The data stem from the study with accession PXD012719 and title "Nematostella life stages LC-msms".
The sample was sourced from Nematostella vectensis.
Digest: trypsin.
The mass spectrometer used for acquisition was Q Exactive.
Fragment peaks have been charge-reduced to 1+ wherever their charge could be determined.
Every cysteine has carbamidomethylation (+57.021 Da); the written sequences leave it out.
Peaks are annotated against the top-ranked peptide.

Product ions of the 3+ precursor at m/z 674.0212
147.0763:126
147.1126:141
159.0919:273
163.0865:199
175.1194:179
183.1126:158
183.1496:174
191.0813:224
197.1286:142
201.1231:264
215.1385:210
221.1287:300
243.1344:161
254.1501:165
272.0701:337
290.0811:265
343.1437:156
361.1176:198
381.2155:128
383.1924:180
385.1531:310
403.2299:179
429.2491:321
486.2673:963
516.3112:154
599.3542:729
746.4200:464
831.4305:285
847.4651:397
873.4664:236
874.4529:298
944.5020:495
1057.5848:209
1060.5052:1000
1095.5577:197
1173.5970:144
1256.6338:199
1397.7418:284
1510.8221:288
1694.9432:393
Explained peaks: y1 +K 147.1126; y4 +PNA 429.2491; y5 +G 486.2673; y6 +I 599.3542; y7 +F 746.4200; y8 +T 847.4651; b1 +[Carbamyl]-F 191.0813; b7 874.4529; b9 +EG 1060.5052; b10 +I 1173.5970; y2-NH3 201.1231; b4-H2O++ 243.1344; b11-H2O 1256.6338; a1 163.0865; internal IT-H2O 197.1286; internal IT 215.1385
Assignment: [Carbamyl]-FVGRLEEEGITFIGPNAK - leaning
Measured neutral mass: 2019.042 Da